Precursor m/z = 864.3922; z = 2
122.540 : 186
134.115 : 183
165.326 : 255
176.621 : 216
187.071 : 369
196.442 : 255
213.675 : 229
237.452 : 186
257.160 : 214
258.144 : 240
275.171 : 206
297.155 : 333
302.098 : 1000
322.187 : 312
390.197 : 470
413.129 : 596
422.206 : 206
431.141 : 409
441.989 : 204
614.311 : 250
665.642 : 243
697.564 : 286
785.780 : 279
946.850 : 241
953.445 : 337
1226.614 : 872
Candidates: {"[Acetyl]-SGEDAPAQQQNAVDQK": "85%", "another sequence or form": "15%"}
Mods: acetylation on the N-terminus | Monoisotopic mass: 1726.7758 Da | Error: -3.5 ppm | Bonds covered: 5 of 15 | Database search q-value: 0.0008 | From protein: Vesicle amine transport 1 (VAT1, A0A671W5S6)
What each peak is: 302.098 is internal GED, 1226.614 is y(11), 413.129 is b(4)-H2O, 390.197 is y(3), 431.141 is b(4), 187.071 is b(2), 297.155 is internal PAQ, 258.144 is y(2)-NH3, 257.160 is y(2)-H2O, 275.171 is y(2)

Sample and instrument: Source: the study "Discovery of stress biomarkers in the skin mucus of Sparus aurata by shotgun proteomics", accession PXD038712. Organism(s): Sparus aurata. Experimental condition: material: skin mucus; treatment: hypoxia. Proteins were proteolysed with trypsin. The mass spectrometer was Q Exactive.